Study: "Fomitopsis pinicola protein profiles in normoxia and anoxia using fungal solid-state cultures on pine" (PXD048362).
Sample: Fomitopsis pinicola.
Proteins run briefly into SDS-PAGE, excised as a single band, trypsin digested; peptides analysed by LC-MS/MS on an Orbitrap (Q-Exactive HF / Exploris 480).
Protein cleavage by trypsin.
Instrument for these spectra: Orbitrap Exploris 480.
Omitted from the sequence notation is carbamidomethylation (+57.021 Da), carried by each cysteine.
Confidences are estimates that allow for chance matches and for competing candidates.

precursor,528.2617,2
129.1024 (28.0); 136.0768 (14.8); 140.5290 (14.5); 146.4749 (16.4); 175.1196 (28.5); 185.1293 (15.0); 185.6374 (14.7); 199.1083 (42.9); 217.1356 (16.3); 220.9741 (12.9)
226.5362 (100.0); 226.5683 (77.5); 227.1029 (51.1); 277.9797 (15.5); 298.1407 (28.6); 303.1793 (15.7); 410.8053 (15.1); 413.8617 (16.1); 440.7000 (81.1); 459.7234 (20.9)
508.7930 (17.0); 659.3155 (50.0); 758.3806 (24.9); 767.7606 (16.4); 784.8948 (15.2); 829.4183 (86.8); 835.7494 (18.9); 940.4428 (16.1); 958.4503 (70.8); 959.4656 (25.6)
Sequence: PEAVTGYYR
Probability: 99%
Modified residues: none
Molecular formula: C48H70N12O15
Intensity explained: 43%
Bond coverage: 5 of 8
Fragment matches: [(175.1196, "y1"), (659.3155, "y5"), (758.3806, "y6"), (829.4183, "y7"), (958.4503, "y8"), (227.1029, "b2"), (298.1407, "b3"), (940.4428, "y8-H2O"), (199.1083, "a2"), (136.0768, "Y immonium")]